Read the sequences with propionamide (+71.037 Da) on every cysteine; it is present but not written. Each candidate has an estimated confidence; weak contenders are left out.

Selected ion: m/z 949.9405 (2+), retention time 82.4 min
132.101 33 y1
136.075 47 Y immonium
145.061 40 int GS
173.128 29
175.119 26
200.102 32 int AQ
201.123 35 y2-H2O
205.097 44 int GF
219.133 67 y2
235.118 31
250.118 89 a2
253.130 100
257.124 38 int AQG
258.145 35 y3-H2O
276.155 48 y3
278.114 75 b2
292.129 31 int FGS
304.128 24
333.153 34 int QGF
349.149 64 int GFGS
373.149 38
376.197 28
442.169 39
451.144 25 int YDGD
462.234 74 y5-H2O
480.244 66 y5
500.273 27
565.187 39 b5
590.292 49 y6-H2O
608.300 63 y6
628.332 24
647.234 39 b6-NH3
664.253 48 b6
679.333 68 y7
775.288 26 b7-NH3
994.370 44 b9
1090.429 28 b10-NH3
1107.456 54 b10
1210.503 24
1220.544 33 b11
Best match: NYDGDVQSDILAQGFGSL, almost certain, 99%
Chemical formula: C82H123N21O31
Calculated mass: 1897.8694 Da
Mass error: -1.5 ppm
Explained intensity: 78%
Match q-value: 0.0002
Protein: Isocitrate dehydrogenase [NADP], mitochondrial (IDH2, Q04467)
Protein positions: 310-327
Protein's organism: Bos taurus

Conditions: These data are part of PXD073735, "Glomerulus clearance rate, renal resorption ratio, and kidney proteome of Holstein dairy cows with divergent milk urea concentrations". The sample derives from Bos taurus. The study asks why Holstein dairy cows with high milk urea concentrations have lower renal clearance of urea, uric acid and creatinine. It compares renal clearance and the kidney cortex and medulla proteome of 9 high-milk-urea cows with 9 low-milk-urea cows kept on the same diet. The sample: strain: German Holstein; material: kidney cortex and medulla; medium: total mixed ration, 15% crude protein. Proteolysis was carried out with trypsin. Data were collected on Q Exactive HF.